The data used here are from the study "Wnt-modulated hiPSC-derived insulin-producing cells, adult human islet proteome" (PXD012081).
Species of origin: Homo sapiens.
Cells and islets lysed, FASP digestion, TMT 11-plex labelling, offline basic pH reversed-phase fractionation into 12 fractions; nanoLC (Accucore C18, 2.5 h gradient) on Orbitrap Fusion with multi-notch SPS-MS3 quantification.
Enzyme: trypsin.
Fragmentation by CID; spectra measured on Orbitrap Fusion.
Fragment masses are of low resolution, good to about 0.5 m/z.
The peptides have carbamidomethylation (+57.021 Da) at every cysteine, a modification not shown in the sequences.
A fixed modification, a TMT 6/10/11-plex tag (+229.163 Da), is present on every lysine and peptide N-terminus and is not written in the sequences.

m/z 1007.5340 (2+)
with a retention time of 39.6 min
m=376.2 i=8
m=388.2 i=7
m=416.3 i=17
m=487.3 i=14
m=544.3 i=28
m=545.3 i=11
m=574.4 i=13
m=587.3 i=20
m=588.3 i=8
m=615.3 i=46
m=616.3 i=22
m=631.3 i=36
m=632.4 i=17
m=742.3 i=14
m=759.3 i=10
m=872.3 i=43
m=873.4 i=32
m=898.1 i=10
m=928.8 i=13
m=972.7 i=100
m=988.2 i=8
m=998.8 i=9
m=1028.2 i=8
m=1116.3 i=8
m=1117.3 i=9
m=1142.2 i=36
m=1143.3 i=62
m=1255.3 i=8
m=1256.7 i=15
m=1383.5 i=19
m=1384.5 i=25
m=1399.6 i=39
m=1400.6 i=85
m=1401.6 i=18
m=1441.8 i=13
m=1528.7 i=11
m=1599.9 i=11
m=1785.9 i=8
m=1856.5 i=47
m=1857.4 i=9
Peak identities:
y1 +K	376.2
y3 +PT	574.4
y4 +G	631.3
y5 +Q	759.3
y6 +I	872.3
y8 +ED	1116.3
y11 +PGE	1399.6
b2 +GE	416.3
b3 +A	487.3
b4 +G	544.3
b5 +A	615.3
b10	1142.2
b11 +I	1255.3
b12 +Q	1383.5
y5-NH3	742.3
a2	388.2
a5	587.3
b4 iso1	545.3
b5 iso1	616.3
y4 iso1	632.4
Proposed peptide: GEAGAPGEEDIQGPTK
P(correct): 90%
PTMs: only the fixed ones; Formula: C80[13C]8H142N20[15N]2O31; Precursor error: +5.7 ppm; Matched intensity: 45%; Cleavages seen: 10 of 15; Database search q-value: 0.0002; Protein match: Secretogranin-1 (CHGB, P05060); Protein's organism: Homo sapiens